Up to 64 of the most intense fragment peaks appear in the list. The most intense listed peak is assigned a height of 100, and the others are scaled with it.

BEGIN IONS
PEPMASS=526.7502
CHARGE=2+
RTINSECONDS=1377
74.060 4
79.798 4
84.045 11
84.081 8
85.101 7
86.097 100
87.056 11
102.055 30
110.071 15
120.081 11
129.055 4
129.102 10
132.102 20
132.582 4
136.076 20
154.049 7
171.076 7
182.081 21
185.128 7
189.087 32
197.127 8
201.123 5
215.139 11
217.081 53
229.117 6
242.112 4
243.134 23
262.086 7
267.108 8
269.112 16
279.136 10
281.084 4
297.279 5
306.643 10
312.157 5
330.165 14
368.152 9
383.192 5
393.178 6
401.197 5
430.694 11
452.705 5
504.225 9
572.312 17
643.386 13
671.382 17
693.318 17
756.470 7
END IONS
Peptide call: SELASTANM(ox)L
Probability correct: 0.95
Other possibilities: n/a
PTMs: oxidation on M9; Chemical formula: C42H73N11O18S; Monoisotopic mass: 1051.4856 Da; Cleavages seen: 6 of 9; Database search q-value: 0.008; Protein's organism: Homo sapiens; Precursor neutral mass: 1051.486 Da; Order not fixed by the main ion series: S1-E2, S5-A7
Annotated peaks: [(132.102, "y1"), (279.136, "y2"), (393.178, "y3"), (217.081, "b2"), (330.165, "b3"), (401.197, "b4"), (215.139, "y2-CH4SO"), (312.157, "b3-H2O"), (383.192, "b4-H2O"), (189.087, "a2"), (74.060, "imm. T"), (84.045, "imm. E-H2O"), (86.097, "imm. L/I"), (87.056, "imm. N"), (102.055, "imm. E")]

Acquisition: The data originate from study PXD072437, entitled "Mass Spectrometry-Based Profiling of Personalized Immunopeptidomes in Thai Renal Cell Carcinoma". Sample from Homo sapiens. Conditions of this sample: material: kidney tumour tissue; clinical group: renal cell carcinoma; extract: HLA class I immunopeptides (W6/32 immunoprecipitation); fraction: 3. The experiment did not involve protease digestion of the sample. The experiment used Q Exactive HF as its mass spectrometer.